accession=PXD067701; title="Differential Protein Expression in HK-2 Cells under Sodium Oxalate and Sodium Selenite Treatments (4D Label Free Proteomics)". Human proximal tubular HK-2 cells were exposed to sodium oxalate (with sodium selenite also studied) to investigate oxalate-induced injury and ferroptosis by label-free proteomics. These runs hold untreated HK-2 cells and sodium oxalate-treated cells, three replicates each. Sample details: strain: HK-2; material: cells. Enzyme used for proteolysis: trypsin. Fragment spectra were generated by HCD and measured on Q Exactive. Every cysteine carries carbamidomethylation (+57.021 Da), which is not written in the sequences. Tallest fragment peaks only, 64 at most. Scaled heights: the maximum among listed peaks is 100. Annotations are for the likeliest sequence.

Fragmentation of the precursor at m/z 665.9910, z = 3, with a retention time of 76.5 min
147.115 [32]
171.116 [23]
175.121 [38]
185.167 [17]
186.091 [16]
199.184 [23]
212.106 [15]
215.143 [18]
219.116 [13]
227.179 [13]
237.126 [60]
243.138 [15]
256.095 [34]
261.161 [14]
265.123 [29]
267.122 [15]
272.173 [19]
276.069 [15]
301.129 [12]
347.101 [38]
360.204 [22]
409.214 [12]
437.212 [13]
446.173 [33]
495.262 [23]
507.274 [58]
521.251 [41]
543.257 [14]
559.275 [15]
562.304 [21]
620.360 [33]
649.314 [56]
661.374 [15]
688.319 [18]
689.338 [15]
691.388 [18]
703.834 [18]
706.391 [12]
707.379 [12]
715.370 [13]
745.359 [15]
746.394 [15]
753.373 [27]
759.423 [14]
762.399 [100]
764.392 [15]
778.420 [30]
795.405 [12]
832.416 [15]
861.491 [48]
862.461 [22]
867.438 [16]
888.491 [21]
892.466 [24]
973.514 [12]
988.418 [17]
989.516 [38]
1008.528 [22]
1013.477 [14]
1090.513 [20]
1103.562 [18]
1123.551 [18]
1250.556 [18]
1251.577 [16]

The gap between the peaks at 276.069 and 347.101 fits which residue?
The step is 71.032; alanine (A) has residue mass 71.037 and matches it.

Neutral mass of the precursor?
Evaluating 3 × (m/z − 1.00728) gives 1994.951 Da.

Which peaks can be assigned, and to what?
  175.121 y1
  521.251 y4
  649.314 y5
  762.399 y6
  1008.528 y8
  1123.551 y9
  276.069 b2
  347.101 b3
  446.173 b4
  988.418 b9
  745.359 y6-NH3

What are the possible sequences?
#1 DCAVIEGQDFVLQCSVR, 0.99

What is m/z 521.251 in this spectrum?
The ion y4 accounts for m/z 521.251: the last 4 residues (CSVR), charge 1+.